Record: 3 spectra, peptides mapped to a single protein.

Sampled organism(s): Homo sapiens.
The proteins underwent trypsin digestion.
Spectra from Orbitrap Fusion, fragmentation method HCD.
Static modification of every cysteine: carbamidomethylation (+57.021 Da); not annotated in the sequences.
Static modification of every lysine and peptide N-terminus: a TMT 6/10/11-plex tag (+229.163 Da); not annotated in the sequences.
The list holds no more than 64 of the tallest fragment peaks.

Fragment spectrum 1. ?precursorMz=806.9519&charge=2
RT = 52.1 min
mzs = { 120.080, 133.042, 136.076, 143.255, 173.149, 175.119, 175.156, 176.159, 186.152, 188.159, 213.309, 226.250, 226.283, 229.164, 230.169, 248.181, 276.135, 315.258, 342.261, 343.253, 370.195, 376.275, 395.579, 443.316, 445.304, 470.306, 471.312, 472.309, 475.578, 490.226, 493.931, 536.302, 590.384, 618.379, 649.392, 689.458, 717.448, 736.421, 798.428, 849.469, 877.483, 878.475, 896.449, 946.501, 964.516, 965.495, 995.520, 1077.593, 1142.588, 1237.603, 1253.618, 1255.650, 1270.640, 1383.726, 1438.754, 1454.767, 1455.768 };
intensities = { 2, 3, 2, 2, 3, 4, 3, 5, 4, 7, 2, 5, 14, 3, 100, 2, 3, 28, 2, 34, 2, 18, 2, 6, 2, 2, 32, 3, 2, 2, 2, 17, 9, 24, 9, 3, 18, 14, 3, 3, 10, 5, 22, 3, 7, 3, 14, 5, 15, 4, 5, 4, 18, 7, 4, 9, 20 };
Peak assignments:
  376.28 y1 +K
  536.30 y2 +C
  649.39 y3 +L
  736.42 y4 +S
  896.45 y5 +C
  995.52 y6 +V
  1142.59 y7 +F
  1270.64 y8 +Q
  343.25 b1 +I
  471.31 b2 +Q
  618.38 b3 +F
  717.45 b4 +V
  877.48 b5 +C
  964.52 b6 +S
  1077.59 b7 +L
  1253.62 y8-NH3
  946.50 b6-H2O
  315.26 a1
  443.32 a2
  590.38 a3
  689.46 a4
  276.14 internal QF
  120.08 immonium F
  133.04 immonium C(cam)
  230.17 cleaved tag
Top candidate: IQFVCSLCK [99%]

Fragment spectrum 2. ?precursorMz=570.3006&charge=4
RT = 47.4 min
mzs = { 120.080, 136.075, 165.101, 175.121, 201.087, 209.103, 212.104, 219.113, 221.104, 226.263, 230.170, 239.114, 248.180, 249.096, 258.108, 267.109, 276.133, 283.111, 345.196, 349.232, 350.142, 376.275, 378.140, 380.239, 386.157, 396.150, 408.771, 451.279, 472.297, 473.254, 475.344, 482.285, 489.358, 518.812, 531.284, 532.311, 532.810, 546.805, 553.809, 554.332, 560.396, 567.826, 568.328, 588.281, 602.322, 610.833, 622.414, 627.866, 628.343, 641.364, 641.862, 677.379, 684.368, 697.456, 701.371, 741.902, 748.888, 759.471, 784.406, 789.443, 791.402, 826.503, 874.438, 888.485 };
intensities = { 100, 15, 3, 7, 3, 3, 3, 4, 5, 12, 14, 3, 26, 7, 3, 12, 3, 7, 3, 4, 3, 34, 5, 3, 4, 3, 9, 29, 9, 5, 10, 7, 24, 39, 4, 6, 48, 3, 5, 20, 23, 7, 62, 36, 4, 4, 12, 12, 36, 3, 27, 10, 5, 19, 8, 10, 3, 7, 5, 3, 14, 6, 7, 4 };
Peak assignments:
  376.28 y1 +K
  475.34 y2 +V
  622.41 y3 +F
  759.47 y4 +H
  380.24 y4^2
  345.20 b1 +D
  473.25 b2 +Q
  588.28 b3 +D
  701.37 b4 +L
  784.41 b5-H2O
  120.08 immonium F
  230.17 cleaved tag
Top candidate: DQDLTQEIAM(+15.99)EHFVK [99%]

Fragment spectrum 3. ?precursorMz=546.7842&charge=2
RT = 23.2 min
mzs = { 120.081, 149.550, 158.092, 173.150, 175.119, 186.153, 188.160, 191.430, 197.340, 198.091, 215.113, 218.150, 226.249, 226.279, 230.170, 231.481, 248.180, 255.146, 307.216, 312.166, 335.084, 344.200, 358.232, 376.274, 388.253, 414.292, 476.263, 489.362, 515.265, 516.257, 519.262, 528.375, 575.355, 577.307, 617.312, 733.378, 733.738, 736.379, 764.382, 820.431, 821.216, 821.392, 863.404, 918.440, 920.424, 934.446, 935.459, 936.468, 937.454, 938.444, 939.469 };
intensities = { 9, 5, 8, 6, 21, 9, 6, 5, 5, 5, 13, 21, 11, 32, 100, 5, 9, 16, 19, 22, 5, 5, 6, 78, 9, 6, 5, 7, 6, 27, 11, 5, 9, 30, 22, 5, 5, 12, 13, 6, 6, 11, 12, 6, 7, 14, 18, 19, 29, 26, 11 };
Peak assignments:
  175.12 y1 +R
  476.26 y4 +FGP
  577.31 y5 +T
  516.26 b3 +GND
  617.31 b4 +T
  764.38 b5 +F
  821.39 b6 +G
  918.44 b7 +P
  158.09 y1-NH3
  255.15 y2-NH3
  312.17 y3-NH3
  736.38 a5
  120.08 immonium F
  230.17 cleaved tag
Top candidate: GNDTFGPR [95%]

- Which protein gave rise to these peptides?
  A-kinase anchor protein 8-like (AKAP8L, Q9ULX6).

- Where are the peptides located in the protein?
  GNDTFGPR (172-179), IQFVCSLCK (387-395), DQDLTQEIAMEHFVK (463-477).

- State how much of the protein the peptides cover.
  That is 32 of 646 residues, so 5%.